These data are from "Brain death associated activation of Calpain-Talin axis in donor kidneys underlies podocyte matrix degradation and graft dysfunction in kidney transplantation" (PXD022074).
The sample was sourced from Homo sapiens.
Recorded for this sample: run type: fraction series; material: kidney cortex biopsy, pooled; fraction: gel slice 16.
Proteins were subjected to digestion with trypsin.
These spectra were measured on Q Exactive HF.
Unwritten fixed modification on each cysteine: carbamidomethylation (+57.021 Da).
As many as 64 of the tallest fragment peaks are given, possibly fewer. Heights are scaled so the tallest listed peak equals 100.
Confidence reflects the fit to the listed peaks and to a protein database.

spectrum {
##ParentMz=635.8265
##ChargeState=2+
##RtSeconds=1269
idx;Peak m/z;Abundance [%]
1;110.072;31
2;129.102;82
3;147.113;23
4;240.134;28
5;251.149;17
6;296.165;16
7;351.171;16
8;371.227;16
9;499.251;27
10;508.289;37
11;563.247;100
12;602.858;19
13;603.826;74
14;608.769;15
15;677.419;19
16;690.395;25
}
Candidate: KEIHTVPDM[Oxidation]GK (99%)
Mods: oxidation on M9
Calculated monoisotopic mass: 1269.6387 Da
Backbone bonds with an ion: 5 of 10
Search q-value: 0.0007
From protein: Serine/threonine-protein phosphatase 2A activator (PTPA, Q15257)
Position in protein: 28-38
Species: Homo sapiens
Ion assignments:
ion	m/z
y5	563.247
y1-18	129.102
parent-64^2+	603.826
b4	508.289
Imm-H	110.072
b2-18	240.134
y5-64	499.251
b6-18	690.395
y1	147.113
internal IH	251.149
b3	371.227
b5-18^2+	296.165
y3	351.171